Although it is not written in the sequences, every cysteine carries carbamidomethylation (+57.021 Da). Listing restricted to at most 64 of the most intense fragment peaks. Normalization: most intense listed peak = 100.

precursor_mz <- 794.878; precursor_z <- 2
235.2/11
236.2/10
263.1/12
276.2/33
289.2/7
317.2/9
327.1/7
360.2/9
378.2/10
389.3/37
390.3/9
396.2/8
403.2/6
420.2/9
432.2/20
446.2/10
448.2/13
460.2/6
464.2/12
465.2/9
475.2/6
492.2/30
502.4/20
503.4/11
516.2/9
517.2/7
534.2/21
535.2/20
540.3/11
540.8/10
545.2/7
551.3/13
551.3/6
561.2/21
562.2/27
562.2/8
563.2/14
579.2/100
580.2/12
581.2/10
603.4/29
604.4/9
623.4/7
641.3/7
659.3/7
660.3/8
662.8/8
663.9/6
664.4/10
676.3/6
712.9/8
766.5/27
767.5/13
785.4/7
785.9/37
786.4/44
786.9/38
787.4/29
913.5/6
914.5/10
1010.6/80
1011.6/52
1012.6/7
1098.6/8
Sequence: FDDNSPFYTIIEK 0.99
PTMs: none
Chemical formula: C74H105N15O24
Theoretical neutral mass: 1587.7457 Da
Intensity explained: 58%
Backbone bonds with an ion: 10 of 12
Protein: Factor-induced gene 1 protein (FIG1, P38224)
Location: 52-64
Organism: Saccharomyces cerevisiae
Measured neutral mass: 1587.741 Da
Order not fixed by the main ion series: F1-D2, E12-K13
Identified fragments:
235.2 a2
263.1 b2
276.2 y2
360.2 b3-H2O
378.2 b3
389.3 y3
390.3 y3 isotope
464.2 a4
475.2 b4-NH3
492.2 b4
502.4 y4
551.3 a5
561.2 b5-H2O
562.2 b5-NH3
579.2 b5
580.2 b5 isotope
603.4 y5
604.4 y5 isotope
659.3 b6-NH3
676.3 b6
766.5 y6
767.5 y6 isotope
785.9 p-H2O 2+
913.5 y7
1010.6 y8
1011.6 y8 isotope

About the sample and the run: Sample origin: Saccharomyces cerevisiae. Conditions of this sample: strain: BY4741; material: isolated vacuoles; genotype: vps35 deletion; time: stationary phase. Proteins were cut into peptides with trypsin. Fragment tolerance: 0.5 m/z.